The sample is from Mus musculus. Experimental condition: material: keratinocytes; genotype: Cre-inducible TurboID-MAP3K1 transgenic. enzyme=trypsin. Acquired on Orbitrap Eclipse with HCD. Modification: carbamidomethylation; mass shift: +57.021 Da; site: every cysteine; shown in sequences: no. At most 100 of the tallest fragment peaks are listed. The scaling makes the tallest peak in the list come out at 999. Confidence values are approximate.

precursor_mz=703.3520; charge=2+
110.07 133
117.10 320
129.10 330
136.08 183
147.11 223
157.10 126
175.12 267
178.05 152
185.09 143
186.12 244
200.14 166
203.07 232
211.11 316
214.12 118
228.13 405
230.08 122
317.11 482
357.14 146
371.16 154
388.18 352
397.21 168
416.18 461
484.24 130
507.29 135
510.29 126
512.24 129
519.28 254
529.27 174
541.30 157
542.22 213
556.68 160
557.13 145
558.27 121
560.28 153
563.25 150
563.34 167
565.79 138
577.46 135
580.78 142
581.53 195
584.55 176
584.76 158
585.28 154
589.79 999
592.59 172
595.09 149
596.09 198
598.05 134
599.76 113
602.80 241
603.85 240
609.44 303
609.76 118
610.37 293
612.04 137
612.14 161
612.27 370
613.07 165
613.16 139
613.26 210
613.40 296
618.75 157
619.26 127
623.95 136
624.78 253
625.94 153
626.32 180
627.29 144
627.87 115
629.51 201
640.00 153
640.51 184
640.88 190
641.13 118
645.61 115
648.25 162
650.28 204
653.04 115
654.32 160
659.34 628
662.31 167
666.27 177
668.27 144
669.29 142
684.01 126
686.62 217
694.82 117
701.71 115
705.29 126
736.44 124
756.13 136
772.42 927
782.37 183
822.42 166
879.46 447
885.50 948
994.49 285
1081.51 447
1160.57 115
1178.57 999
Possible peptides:
* VQPSDGPSQISYK [almost certain]
Modifications: none
Chemical formula: C61H96N16O22
Calculated monoisotopic mass: 1404.6885 Da
Error: +0.7 ppm
Residues the ladder does not order: V1-Q2, S4-D5, G6-Q9, S11-Y12
Matched peaks: 589.79 y11^2; 1178.57 y11; 879.46 y8; 1081.51 y10; 228.13 b2; 129.10 y1-H2O; 211.11 b2-NH3; 147.11 y1; 136.08 Y immonium; 397.21 y3; 200.14 a2; 357.14 int PSDG; 580.78 y11-H2O^2; 510.29 y4; 1160.57 y11-H2O